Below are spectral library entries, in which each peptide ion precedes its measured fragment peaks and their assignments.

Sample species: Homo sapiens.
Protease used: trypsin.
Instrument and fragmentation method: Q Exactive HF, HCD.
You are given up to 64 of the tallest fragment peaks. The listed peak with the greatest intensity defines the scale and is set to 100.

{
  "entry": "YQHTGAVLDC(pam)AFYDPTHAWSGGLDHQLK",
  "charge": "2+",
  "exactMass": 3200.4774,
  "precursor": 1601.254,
  "mass": [266.125,429.187,525.315,530.235,658.294,694.356,757.362,867.468,870.448,954.503,985.474,1022.470,1140.580,1159.530,1211.620,1230.555,1337.117,1337.640,1348.677,1349.667,1364.599,1377.625,1378.635,1387.659,1401.681,1447.231,1447.676,1456.194,1472.157,1528.729,1529.204,1529.753,1537.725,1540.701,1541.688,1546.782,1547.780,1549.752,1583.744,1592.749,1637.700,1638.710,1655.718,1656.722,1661.792,1662.813,1824.905,1825.872,1826.843,1971.951,1972.936,1973.914,1991.896,2043.976,2062.909,2217.044,2218.036,2249.015,2249.962,2333.070,2446.156,2545.224,2673.281,2678.205],
  "I": [5,9,32,7,14,5,20,8,11,12,28,6,13,8,13,9,5,5,8,8,8,9,12,10,5,6,6,21,12,22,13,17,8,9,11,79,100,6,9,39,5,7,52,74,9,13,7,9,5,6,12,6,8,7,8,10,30,9,5,12,15,6,6,22],
  "assignment": ["internal-QH","b3","y4","b4","b6","","b7","y8","b8","y9","b9","","y10","b10","y11","b11","","","y12","","","b12","y25-NH3++","","","","","","","","","y14-NH3","","b13","","y14","y14 isotope","","","p-NH3++","b14-H2O","b14-H2O isotope","b14","b14 isotope","y15","","","","","y17","","","","","","","","","","","","","",""]
}
P(correct): 0.90

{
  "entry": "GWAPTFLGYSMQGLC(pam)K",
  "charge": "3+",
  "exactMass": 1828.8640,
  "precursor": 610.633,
  "mass": [129.102,130.066,130.086,132.081,136.076,143.118,147.113,149.045,159.092,167.020,167.055,171.113,175.119,187.088,197.128,198.088,199.107,201.123,216.114,221.085,233.165,234.123,235.108,239.095,244.109,263.103,281.051,285.010,299.062,300.061,310.213,315.144,321.160,328.165,333.192,346.177,355.071,373.082,376.188,415.038,418.996,423.296,427.229,491.265,536.382,549.306,560.339,601.304,602.295,619.321,660.320,716.437,750.359,773.455,837.396,844.490,861.484,957.582,960.553,994.501,1000.469,1057.477,1170.585,1317.633],
  "I": [8,4,3,6,18,3,6,4,3,24,4,3,6,4,4,3,4,3,8,13,5,7,18,15,15,22,5,9,16,3,8,4,10,5,4,4,100,5,8,8,4,10,4,11,4,7,4,3,6,7,4,4,7,20,11,23,8,5,3,3,4,12,3,3],
  "assignment": ["y1-H2O","","y1-NH3","","imm(Y)","","y1","","imm(W)","","","","","","","","","","a2","","","","","","b2","","","","","","","b3","y2","internal-PTF-H2O","","internal-PTF","","","","","","","","y4","","","","","y5-NH3","y5","b6","","y6","","y7","","","","","","y8","y9","y10","y11"]
}
P(correct): 0.90

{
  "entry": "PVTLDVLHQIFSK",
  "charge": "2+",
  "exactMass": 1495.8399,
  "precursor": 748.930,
  "mass": [110.072,120.081,129.102,130.087,136.076,141.066,143.118,147.113,159.076,165.069,169.134,173.128,175.120,187.072,187.144,197.129,201.123,215.139,231.097,234.146,243.134,254.150,259.075,275.207,276.102,280.167,298.177,300.155,330.167,340.729,379.210,381.214,387.132,388.293,494.296,502.288,526.288,551.356,622.381,650.867,680.450,735.473,736.487,740.411,759.413,760.429,781.495,807.435,865.528,872.497,875.489,971.571,994.566,1003.550,1067.639,1086.594,1094.607,1095.616,1199.676,1283.742,1295.726,1300.731,1424.771,1425.788],
  "I": [17,54,68,17,21,21,12,38,20,14,100,14,17,20,22,65,33,39,12,26,23,12,12,25,23,15,45,17,16,12,12,29,17,14,12,17,29,17,28,26,35,14,15,16,44,13,20,18,21,31,12,18,21,15,40,43,16,33,26,15,18,64,18,23],
  "assignment": ["imm(H)","imm(F)","y1-H2O","y1-NH3","","","","y1","","","a2","internal-VT-CO","","","internal-TL-CO","b2","internal-VT","internal-TL","","y2","","","","","","b3-H2O","b3","","internal-TLD","","internal-LHQ","y3","","","y4","b9++","b5","","","y11++","","","","p-NH3++","y6","","","","","y7","b8","y8","","b9","","y9","","","y10","","","y11","",""]
}
P(correct): 0.99